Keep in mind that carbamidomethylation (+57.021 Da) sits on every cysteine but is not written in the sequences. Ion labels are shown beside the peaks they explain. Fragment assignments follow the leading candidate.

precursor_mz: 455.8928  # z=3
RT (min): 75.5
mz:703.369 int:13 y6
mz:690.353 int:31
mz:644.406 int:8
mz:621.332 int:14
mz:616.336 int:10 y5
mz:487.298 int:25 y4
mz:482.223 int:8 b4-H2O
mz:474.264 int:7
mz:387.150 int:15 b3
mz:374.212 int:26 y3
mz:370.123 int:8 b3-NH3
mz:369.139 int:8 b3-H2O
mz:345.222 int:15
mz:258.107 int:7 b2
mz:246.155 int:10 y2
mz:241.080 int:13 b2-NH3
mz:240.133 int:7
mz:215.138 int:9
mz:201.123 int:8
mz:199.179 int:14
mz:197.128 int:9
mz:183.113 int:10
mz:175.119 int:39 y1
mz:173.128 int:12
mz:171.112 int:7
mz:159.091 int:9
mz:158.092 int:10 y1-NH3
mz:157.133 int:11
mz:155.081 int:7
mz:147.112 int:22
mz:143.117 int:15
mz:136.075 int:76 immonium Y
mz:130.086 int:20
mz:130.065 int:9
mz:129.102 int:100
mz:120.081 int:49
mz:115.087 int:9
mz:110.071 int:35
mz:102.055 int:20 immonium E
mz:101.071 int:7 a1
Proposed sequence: QEELYSELQAR - 99%
Modified residues: none; Formula: C58H92N16O22; Share of listed intensity explained: 40%; Bonds covered: 8 of 10; Protein: Plectin (PLEC, Q15149); Measured neutral mass: 1364.657 Da; Order not fixed by the main ion series: Q1-E2, L4-Y5

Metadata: This sample is of Homo sapiens origin. Conditions of this sample: material: fibroblast cells; treatment: interleukin 1-beta; extract: nuclear protein fraction; method: data-dependent LC-MS/MS, Q Exactive, label-free. The peptides come from proteins digested with trypsin. Method used for fragmentation: HCD.